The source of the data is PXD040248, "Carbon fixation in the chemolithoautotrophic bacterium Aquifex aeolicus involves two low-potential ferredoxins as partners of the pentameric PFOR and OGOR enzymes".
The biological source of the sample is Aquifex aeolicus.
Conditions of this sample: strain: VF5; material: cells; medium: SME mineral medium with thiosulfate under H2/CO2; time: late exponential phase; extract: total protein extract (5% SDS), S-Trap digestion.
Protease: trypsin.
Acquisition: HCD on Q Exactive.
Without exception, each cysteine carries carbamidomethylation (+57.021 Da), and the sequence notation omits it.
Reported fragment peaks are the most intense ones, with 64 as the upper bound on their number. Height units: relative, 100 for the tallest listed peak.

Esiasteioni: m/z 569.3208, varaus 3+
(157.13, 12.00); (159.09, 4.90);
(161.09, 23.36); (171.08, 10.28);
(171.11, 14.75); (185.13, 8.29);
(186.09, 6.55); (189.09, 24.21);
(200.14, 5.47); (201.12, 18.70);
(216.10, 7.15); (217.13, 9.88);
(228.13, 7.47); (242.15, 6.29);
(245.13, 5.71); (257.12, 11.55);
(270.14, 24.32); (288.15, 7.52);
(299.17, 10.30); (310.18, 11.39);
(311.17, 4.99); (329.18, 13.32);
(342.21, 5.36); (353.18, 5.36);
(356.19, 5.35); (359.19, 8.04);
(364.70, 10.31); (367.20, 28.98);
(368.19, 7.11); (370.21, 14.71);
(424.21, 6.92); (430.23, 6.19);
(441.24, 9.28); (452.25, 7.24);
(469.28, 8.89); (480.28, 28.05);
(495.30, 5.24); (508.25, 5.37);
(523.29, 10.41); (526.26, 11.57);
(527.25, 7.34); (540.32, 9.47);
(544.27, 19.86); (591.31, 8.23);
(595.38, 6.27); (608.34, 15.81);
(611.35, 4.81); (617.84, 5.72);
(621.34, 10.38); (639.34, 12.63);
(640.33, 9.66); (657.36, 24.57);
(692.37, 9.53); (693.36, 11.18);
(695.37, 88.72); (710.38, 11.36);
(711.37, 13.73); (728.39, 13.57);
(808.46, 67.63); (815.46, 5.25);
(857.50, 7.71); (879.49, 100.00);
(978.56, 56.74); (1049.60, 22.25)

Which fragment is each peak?
310.18 y2, 367.20 y3, 480.28 y4, 608.34 y5, 695.37 y6, 808.46 y7, 879.49 y8, 978.56 y9, 1049.60 y10, 189.09 b2, 288.15 b3, 359.19 b4, 430.23 b5, 544.27 b6, 657.36 b7, 728.39 b8, 591.31 y5-NH3, 171.08 b2-H2O, 270.14 b3-H2O, 526.26 b6-H2O, 527.25 b6-NH3, 639.34 b7-H2O, 640.33 b7-NH3, 710.38 b8-H2O, 711.37 b8-NH3, 161.09 a2, 157.13 int(LA-CO), 171.11 int(VA), 185.13 int(LA), 186.09 int(AN), 200.14 int(NL-CO), 201.12 int(TV), 216.10 int(SQ), 228.13 int(NL), 242.15 int(QL), 257.12 int(AAN), 299.17 int(ANL), 311.17 int(LSQ-H2O), 329.18 int(LSQ), 356.19 int(VAAN), 370.21 int(AANL)

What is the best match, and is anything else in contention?
STVAANLAVALSQLGYK, near certain, 99%